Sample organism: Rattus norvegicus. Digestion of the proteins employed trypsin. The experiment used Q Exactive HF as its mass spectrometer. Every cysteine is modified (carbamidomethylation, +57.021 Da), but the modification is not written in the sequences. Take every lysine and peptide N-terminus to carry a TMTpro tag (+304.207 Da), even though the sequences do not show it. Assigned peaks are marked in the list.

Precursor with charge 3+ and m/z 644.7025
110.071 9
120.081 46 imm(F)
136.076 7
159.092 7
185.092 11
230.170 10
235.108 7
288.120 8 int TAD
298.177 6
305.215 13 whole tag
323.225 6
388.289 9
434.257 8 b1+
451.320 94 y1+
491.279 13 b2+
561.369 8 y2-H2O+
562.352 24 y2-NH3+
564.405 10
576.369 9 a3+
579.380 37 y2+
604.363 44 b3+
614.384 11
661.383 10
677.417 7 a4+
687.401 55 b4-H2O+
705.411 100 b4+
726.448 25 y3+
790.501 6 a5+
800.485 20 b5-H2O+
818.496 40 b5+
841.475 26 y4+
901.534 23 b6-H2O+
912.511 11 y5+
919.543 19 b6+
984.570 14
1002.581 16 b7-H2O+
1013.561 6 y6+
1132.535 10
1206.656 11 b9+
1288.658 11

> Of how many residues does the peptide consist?
Residues: 12.

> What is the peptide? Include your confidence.
#1 EGLTLTTADFQK (very high)

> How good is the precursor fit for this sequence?
Calculation gives m/z 644.7026, hence an error of -0.2 ppm.

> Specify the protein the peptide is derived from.
Peroxisomal ATPase PEX1 (Pex1, D3ZZB2), residues 805 to 816.

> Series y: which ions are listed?
y1, y2, y3, y4, y5 and y6.